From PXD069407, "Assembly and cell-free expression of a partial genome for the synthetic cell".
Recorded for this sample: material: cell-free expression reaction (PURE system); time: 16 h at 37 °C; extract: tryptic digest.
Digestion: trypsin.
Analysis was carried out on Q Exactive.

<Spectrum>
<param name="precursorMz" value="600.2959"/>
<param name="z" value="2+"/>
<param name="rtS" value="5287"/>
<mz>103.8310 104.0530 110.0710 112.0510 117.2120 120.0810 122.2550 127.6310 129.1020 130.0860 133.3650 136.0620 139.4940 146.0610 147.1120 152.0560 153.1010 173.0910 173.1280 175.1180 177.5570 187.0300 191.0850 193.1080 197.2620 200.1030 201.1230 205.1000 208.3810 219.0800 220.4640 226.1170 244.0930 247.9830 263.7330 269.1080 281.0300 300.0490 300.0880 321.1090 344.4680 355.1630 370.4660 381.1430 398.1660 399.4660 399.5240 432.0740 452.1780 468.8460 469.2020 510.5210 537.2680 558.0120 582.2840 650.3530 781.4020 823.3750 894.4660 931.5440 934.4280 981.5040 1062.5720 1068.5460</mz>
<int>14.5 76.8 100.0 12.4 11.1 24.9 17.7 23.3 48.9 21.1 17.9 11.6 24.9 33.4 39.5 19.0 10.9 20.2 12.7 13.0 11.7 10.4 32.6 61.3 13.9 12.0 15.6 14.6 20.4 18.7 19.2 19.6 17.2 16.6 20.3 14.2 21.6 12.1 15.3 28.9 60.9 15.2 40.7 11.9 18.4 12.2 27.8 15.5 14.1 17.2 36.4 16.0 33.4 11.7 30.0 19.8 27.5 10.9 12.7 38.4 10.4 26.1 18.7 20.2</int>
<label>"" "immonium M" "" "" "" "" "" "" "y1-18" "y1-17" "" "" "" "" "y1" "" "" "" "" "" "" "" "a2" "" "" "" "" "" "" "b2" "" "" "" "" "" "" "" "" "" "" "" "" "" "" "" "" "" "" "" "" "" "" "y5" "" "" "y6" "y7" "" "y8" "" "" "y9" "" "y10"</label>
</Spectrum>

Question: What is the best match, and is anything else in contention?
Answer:
* MSSLMISTAMK: 99%

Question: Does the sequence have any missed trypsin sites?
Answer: None.